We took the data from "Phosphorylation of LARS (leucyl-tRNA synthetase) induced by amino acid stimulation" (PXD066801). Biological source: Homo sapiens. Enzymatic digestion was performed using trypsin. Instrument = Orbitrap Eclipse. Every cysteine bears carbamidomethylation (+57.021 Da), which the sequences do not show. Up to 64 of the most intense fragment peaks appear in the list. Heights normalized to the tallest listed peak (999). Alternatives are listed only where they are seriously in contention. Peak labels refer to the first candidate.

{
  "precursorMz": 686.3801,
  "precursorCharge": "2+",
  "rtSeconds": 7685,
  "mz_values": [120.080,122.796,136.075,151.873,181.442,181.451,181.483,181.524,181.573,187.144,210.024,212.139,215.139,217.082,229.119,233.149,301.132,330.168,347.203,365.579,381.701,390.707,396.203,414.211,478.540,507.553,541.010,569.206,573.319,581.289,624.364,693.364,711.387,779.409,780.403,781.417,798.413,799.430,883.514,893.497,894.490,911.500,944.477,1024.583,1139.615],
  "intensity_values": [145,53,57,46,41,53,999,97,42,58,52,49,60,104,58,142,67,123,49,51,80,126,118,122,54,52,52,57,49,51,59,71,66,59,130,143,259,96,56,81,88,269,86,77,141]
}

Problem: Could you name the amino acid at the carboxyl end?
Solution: Residue: leucine or isoleucine (L/I).

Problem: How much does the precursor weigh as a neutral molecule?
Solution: With 1.00728 as the proton mass, (m/z − 1.00728) × 2 = 1370.746 Da.

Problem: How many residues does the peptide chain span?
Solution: Residue count: 12.

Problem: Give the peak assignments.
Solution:
| m/z | ion |
|---|---|
| 233.149 | y2+ |
| 301.132 | b2+ |
| 414.211 | b3+ |
| 711.387 | b6+ |
| 798.413 | b7+ |
| 911.500 | b8+ |
| 1024.583 | b9+ |
| 1139.615 | b10+ |
| 215.139 | y2-H2O+ |
| 330.168 | y3-H2O+ |
| 396.203 | b3-H2O+ |
| 693.364 | b6-H2O+ |
| 780.403 | b7-H2O+ |
| 390.707 | b7-H2O++ |
| 893.497 | b8-H2O+ |
| 136.075 | imm. Y |

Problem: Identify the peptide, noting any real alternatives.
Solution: HYLPLSSILDTL
Confidence in the match: 99%